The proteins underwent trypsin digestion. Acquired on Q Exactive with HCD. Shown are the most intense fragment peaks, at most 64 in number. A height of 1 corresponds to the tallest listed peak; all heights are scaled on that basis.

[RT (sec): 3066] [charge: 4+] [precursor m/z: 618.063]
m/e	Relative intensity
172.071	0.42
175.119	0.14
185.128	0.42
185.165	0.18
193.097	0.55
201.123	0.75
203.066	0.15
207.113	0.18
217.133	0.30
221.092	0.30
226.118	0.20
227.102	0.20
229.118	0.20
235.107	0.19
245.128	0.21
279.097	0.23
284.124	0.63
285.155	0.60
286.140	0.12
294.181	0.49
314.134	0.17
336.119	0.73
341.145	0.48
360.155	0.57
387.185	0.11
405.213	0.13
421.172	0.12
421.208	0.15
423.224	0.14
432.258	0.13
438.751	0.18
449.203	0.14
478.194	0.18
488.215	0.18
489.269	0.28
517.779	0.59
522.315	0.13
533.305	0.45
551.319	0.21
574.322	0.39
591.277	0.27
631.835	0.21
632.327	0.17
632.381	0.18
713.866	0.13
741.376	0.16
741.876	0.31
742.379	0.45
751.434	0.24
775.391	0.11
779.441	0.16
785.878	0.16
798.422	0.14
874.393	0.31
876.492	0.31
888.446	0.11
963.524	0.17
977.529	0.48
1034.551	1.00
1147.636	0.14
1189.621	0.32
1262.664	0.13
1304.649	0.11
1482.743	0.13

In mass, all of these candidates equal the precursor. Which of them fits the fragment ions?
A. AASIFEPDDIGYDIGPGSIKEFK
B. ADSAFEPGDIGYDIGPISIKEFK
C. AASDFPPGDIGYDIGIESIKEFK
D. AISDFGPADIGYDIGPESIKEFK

(D)
b and y ion matches: 4 for A, 4 for B, 4 for C and 19 for D.

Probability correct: 0.99
Annotated peaks: 185.128 b2, 226.118 internal GPA, 284.124 internal PAD, 286.140 internal DIG, 294.181 y2, 314.134 internal PES, 336.119 internal GYD, 341.145 internal GPAD, 387.185 b4, 405.213 y3-H2O, 423.224 y3, 449.203 internal DIGY, 489.269 y8^2, 517.779 y9^2, 533.305 y4-H2O, 551.319 y4, 574.322 y10^2, 591.277 b6, 631.835 y11^2, 741.876 y13^2, 742.379 y13^2 isotope, 751.434 y6, 798.422 y14^2, 874.393 b9, 977.529 y8, 1034.551 y9, 1147.636 y10, 1262.664 y11, 1482.743 y13